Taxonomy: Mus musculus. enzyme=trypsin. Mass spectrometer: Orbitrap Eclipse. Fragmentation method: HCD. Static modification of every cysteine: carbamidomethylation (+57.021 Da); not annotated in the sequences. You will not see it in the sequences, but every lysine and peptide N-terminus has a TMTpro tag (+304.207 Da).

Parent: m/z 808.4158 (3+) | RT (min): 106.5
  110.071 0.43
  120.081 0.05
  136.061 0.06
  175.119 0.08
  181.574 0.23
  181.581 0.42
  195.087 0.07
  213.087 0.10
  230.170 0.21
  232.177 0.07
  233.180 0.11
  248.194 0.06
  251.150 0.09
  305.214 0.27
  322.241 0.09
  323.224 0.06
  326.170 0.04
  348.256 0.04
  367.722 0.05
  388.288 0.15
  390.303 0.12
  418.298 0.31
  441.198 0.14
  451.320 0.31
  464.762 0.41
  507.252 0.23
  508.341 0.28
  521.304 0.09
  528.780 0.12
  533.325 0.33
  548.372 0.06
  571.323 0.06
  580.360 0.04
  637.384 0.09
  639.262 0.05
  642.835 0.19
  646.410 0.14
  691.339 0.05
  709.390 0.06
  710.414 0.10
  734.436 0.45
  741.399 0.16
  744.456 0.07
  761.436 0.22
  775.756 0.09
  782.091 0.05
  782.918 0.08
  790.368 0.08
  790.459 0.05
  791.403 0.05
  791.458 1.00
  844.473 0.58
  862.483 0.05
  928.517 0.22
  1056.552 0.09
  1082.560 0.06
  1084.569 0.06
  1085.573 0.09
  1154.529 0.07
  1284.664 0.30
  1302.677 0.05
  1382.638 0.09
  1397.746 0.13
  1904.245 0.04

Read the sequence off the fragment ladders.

From precursor m/z 808.4158 and charge 3+, the neutral mass comes to 2422.226 Da.

y ladder, starting at 19.018 for water plus a proton, read from the C-terminus:
y1 451.320: +432.302 = K(+304.21)
y2 508.341: +57.021 = G
y3 637.384: +129.043 = E
y4 734.436: +97.052 = P
y5 791.458: +57.022 = G
y6 928.517: +137.059 = H
Beyond the last y ion, up to the whole peptide (MH+): 1494.72 = residues not identified by this step

b ladder, read from the N-terminal end, beginning with a proton (1.007):
b1 418.298: +417.291 = L/I with the terminal +304.21
b2 533.325: +115.027 = D
b3 646.410: +113.085 = L/I
b4 761.436: +115.026 = D
b(n) 1154.529: +393.093 = residues not identified by this step
b(n) 1382.638: +228.109 = a gap that may be D + L/I, or E + V, or M + P (this step gives no order)

The complement of y 928.517 lies 113.09 from b 1382.638: L/I

Partial sequence: LDLD<393.093><228.109>LHGPEGK. Each L may be isoleucine.

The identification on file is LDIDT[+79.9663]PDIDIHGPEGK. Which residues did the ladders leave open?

393.093 = T[+79.9663]PD (calculated 393.094)
228.109 = ID (calculated 228.111)
Whole peptide: calculated 2422.228 Da, measured 2422.226.

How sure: 0.99
Fragment assignments: [(110.071, "immonium H"), (195.087, "HG internal"), (213.087, "PD internal"), (251.150, "IH internal"), (305.214, "tag ion"), (326.170, "PDI internal"), (367.722, "y4(2+)"), (390.303, "a1"), (418.298, "b1"), (441.198, "PDID internal"), (451.320, "y1"), (464.762, "y6(2+)"), (508.341, "y2"), (521.304, "y7(2+)"), (533.325, "b2"), (637.384, "y3"), (646.410, "b3"), (691.339, "PDIDIH internal"), (734.436, "y4"), (741.399, "y11(2+)"), (761.436, "b4"), (775.756, "parent-H3PO4(3+)"), (782.918, "y12-H3PO4(2+)"), (791.458, "y5"), (844.473, "b5-H3PO4"), (928.517, "y6"), (1056.552, "b7-H3PO4"), (1154.529, "b7"), (1284.664, "b9-H3PO4"), (1382.638, "b9"), (1397.746, "b10-H3PO4")]